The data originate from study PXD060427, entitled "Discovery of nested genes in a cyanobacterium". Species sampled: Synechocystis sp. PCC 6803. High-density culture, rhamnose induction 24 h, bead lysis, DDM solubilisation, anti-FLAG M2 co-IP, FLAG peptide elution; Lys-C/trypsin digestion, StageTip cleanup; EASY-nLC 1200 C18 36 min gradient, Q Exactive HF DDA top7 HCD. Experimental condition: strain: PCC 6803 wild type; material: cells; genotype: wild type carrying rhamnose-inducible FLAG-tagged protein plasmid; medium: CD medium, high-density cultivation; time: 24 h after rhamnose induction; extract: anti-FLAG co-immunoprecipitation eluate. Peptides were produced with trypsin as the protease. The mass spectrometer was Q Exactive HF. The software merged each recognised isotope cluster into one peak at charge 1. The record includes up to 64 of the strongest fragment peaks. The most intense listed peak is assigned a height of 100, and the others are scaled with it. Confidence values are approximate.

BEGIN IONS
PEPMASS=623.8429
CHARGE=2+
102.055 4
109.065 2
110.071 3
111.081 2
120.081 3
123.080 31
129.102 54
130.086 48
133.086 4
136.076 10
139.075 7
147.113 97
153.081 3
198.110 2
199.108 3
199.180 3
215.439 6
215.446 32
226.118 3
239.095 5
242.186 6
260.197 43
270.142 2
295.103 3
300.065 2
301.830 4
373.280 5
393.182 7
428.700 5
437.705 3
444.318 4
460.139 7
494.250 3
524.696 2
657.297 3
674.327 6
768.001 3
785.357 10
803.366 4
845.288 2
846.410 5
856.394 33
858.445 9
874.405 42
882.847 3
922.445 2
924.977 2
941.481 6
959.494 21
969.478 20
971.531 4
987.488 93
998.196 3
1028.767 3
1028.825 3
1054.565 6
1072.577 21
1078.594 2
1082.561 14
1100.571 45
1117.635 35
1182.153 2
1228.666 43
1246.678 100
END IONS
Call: EPERYQALIK, 0.99
PTMs: none; Chemical formula: C56H91N15O17; Calculated mass: 1245.6717 Da; Precursor error: -0.4 ppm; Explained intensity: 77%; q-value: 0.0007; Precursor neutral mass: 1245.671 Da; Order taken from the database: P2-Q6
Interpreted peaks: 102.055 a(1) | 129.102 y(1)-18 | 130.086 y(1)-17 | 136.076 imm(Y) | 147.113 y(1) | 199.108 a(2) | 242.186 y(2)-18 | 260.197 y(2) | 373.280 y(3) | 393.182 b(6)-18(2+) | 428.700 b(7)-18(2+) | 437.705 b(7)(2+) | 444.318 y(4) | 494.250 b(8)(2+) | 657.297 b(5)-18 | 674.327 int(PERYQ) | 785.357 b(6)-18 | 803.366 b(6) | 846.410 a(7) | 856.394 b(7)-18 | 874.405 b(7) | 959.494 a(8) | 969.478 b(8)-18 | 987.488 b(8) | 1072.577 a(9) | 1082.561 b(9)-18 | 1100.571 b(9) | 1117.635 y(9) | 1246.678 parent